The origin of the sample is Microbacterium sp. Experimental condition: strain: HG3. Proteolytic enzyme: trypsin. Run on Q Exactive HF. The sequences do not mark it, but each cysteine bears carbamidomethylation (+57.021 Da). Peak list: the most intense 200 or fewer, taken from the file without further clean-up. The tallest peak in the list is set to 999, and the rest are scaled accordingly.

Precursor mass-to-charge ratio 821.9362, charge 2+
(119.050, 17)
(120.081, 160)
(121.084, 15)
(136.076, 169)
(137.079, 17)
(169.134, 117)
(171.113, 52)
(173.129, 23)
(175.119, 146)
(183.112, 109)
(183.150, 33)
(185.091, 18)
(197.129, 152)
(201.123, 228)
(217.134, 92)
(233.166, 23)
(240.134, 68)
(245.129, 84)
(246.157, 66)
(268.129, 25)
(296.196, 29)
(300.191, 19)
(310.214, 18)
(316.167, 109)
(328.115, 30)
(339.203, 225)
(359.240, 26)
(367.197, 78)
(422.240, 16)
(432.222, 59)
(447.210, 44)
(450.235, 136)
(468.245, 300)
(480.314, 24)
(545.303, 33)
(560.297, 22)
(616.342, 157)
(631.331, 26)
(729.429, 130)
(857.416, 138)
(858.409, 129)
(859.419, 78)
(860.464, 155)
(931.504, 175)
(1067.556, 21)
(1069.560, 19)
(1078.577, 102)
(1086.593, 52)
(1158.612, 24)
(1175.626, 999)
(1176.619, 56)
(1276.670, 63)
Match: [Gln->pyro-Glu]-QGVVTPFAMIALQER
Probability correct: 99%
PTMs: cyclisation to pyroglutamate on the N-terminus
Theoretical neutral mass: 1641.8549 Da
Error: +1.8 ppm
Intensity explained: 75%
From protein: Translational GTPase TypA (typA, A0ACD4B2Q7)
Measured neutral mass: 1641.858 Da
Identified fragments:
imm F 120.081
imm F iso1 121.084
internal-VT-CO 173.129
y1 175.119
internal-VT-H2O 183.112
internal-VT 201.123
internal-PF-CO 217.134
a3 240.134
internal-PF 245.129
b3 268.129
internal-VVT 300.191
internal-PFA 316.167
a4 339.203
b4 367.197
y3 432.222
internal-PFAM 447.210
b5-H2O 450.235
b5 468.245
y4 545.303
y5 616.342
internal-PFAMIA 631.331
y6 729.429
y7 860.464
y8 931.504
y9 1078.577
y10-NH3 1158.612
y10 1175.626
y10 iso1 1176.619
y11 1276.670